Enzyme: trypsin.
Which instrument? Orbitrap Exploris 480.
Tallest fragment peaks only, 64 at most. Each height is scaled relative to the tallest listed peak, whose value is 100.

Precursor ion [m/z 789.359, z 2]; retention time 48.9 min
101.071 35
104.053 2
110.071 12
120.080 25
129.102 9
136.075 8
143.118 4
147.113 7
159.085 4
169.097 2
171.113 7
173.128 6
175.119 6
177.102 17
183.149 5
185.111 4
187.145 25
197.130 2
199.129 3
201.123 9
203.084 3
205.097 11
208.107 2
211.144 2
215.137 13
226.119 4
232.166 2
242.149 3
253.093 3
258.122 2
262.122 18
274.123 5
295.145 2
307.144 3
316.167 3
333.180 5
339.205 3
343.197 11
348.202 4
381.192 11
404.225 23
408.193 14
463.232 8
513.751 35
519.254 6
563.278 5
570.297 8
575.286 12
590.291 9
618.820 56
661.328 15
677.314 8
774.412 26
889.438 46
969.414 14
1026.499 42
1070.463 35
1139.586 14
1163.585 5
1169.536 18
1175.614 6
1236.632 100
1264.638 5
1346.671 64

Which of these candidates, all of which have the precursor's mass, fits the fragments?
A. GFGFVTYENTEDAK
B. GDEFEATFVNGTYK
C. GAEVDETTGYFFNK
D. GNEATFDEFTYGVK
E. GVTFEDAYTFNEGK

The peptide is GFGFVTYENTEDAK (A).

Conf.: firm
Fragment matches: imm. F 120.080, y1-H2O 129.102, imm. Y 136.075, y1 147.113, a2 177.102, y2-NH3 201.123, b2 205.097, b3 262.122, y3 333.180, y5 563.278, y6 677.314, y8 969.414, y9 1070.463, y10 1169.536
Probable second peptide in the scan: TLQPLHDLAADAASR (2+, m/z 789.92): y1 175.119, b3 343.197, y4 404.225, y5 519.254, y6 590.291, y7 661.328, y8 774.412, y9 889.438, y10 1026.499, y11 1139.586, b11 1175.614, y12 1236.632